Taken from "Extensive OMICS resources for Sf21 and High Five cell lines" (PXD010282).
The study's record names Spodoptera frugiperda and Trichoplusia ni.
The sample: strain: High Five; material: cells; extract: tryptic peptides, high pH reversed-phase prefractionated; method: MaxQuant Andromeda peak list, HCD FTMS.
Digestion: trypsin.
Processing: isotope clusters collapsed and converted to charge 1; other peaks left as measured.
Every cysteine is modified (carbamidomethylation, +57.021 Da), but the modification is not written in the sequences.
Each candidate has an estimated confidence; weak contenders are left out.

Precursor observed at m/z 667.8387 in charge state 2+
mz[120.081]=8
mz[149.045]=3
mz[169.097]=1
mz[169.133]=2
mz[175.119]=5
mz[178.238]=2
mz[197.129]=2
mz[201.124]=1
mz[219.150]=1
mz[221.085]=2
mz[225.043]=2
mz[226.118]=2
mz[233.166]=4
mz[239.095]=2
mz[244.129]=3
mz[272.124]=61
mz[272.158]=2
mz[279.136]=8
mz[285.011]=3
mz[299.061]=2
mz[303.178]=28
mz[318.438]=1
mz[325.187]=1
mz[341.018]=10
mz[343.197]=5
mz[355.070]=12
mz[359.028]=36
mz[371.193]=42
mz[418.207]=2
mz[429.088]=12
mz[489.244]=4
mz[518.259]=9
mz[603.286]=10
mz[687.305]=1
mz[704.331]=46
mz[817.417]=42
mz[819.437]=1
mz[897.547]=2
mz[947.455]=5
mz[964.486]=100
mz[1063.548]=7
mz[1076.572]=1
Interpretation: [+43.0058]-DLVFITNADQR
How sure: 0.85
Competing matches: nothing close
Modified residues: carbamylation on the N-terminus | Molecular formula: C57H91N17O20 | Precursor error: +0.2 ppm | Matched intensity: 77% | Observed mass: 1333.663 Da
Ions assigned:
mz[120.081]=8 imm. F
mz[149.045]=3 none
mz[169.097]=1 none
mz[169.133]=2 none
mz[175.119]=5 y(1)
mz[178.238]=2 none
mz[197.129]=2 none
mz[201.124]=1 none
mz[219.150]=1 none
mz[221.085]=2 none
mz[225.043]=2 none
mz[226.118]=2 none
mz[233.166]=4 none
mz[239.095]=2 none
mz[244.129]=3 a(2)
mz[272.124]=61 b(2)
mz[272.158]=2 none
mz[279.136]=8 none
mz[285.011]=3 none
mz[299.061]=2 none
mz[303.178]=28 y(2)
mz[318.438]=1 none
mz[325.187]=1 none
mz[341.018]=10 none
mz[343.197]=5 a(3)
mz[355.070]=12 none
mz[359.028]=36 none
mz[371.193]=42 b(3)
mz[418.207]=2 y(3)
mz[429.088]=12 none
mz[489.244]=4 y(4)
mz[518.259]=9 b(4)
mz[603.286]=10 y(5)
mz[687.305]=1 y(6)-NH3
mz[704.331]=46 y(6)
mz[817.417]=42 y(7)
mz[819.437]=1 none
mz[897.547]=2 none
mz[947.455]=5 y(8)-NH3
mz[964.486]=100 y(8)
mz[1063.548]=7 y(9)
mz[1076.572]=1 none